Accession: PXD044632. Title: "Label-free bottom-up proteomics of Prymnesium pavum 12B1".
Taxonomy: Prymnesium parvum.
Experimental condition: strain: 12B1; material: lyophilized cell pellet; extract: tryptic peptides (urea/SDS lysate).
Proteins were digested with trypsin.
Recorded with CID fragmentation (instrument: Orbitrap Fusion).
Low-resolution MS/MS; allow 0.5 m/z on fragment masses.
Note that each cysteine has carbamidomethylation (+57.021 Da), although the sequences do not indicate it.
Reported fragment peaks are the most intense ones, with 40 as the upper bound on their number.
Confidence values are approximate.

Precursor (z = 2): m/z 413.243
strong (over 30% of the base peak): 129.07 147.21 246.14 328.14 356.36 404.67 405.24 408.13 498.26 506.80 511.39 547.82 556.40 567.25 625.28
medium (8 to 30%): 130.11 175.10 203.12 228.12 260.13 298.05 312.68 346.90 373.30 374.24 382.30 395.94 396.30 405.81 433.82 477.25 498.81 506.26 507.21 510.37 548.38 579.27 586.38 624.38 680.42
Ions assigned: 147.21 [y1] | 260.13 [y2] | 373.30 [y3] | 510.37 [y4] | 203.12 [b2] | 129.07 [y1-H2O] | 298.05 [b3-H2O] | 548.38 [b5-H2O] | 175.10 [a2] | 404.67 [parent-H2O^2+]
Matches:
1. DSIHILK (98%)
PTMs: none; Share of listed intensity explained: 23%; Protein match: Assimilatory sulfite reductase (ferredoxin) (AB1Y20_008650, A0AB34IV53); Protein positions: 111-117; Organism: Prymnesium parvum; Order taken from the database: D1-S2